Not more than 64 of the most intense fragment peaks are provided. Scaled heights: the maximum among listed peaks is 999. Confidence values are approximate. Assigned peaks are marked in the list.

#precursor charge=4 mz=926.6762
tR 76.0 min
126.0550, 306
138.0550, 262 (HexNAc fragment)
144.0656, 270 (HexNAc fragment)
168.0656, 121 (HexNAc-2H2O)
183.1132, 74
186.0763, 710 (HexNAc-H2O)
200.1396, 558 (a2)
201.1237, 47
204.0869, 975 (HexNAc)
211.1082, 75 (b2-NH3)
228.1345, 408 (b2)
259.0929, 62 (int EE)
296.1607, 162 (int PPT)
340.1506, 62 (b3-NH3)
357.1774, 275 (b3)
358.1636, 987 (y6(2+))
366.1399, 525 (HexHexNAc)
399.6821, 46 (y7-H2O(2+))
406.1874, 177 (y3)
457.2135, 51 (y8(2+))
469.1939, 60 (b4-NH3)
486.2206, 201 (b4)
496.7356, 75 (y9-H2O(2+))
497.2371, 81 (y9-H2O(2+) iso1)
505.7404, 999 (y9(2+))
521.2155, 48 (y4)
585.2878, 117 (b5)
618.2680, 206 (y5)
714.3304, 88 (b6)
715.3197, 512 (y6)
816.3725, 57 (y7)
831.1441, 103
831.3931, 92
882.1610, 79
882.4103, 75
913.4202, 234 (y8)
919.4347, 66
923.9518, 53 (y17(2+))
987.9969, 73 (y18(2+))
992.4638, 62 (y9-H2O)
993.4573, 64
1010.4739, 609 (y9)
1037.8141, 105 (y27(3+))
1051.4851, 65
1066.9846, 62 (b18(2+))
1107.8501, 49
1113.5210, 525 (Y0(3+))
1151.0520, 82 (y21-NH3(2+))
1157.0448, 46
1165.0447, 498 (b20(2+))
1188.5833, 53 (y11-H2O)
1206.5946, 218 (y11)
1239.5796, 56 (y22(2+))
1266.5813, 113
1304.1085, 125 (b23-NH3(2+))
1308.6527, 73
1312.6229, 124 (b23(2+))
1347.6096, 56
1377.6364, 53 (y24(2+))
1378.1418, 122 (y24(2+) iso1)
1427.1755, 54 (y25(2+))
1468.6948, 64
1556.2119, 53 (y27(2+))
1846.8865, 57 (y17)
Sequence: NLEEVEFC[Carbamidomethyl]VEDKPGTHFTPVPPTPPDAC[Carbamidomethyl]R, carrying O-linked sugar of composition HexNAc1Hex1 (+365.132 Da) at an undetermined site - strong
Neutral mass: 3702.676 Da

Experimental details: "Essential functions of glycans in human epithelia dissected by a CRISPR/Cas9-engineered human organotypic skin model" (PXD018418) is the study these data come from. The sample material stems from Homo sapiens. Human N/TERT-1 keratinocytes, used to build CRISPR/Cas9-engineered organotypic skin tissues, were profiled for O-GalNAc glycoproteome. Digests were desialylated, enriched by Jacalin lectin weak affinity chromatography and fractionated at high pH before ETD/HCD analysis. Conditions of this sample: run type: fraction series; strain: N/TERT-1 keratinocytes; material: cells; medium: Keratinocyte Serum-free Medium; extract: Jacalin LWAC O-GalNAc glycopeptide enrichment after neuraminidase; fraction: high pH fraction 3. Proteolysis: trypsin. Analysis was carried out on Orbitrap Fusion Lumos.